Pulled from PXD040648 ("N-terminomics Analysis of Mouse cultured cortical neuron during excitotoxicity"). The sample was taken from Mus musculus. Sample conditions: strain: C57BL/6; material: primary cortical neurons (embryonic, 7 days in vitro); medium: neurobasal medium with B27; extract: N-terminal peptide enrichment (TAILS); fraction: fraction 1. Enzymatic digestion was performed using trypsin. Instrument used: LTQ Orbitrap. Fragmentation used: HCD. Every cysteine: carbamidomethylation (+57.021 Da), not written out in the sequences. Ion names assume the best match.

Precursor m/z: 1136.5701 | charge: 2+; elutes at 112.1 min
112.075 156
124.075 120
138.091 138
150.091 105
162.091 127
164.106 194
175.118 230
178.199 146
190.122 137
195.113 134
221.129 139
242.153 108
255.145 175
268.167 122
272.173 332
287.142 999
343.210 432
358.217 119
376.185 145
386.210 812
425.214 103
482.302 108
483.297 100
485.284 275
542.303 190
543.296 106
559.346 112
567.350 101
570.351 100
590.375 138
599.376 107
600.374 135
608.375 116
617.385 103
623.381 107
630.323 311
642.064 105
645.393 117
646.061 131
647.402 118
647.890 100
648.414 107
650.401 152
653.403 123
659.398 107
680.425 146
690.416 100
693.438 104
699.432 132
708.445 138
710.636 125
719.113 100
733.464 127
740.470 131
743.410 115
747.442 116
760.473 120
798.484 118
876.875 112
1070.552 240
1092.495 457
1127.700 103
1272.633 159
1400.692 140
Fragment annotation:
y1+: 175.118
y2+: 272.173
y3+: 343.210
y7+: 743.410
y10+: 1070.552
y12+: 1272.633
y13+: 1400.692
b5+: 543.296
b6+: 630.323
y2-NH3+: 255.145
Shortlist:
1. [Carbamyl]-MLVVGSELQSDAQQLSAEAPR (very weak, 30%)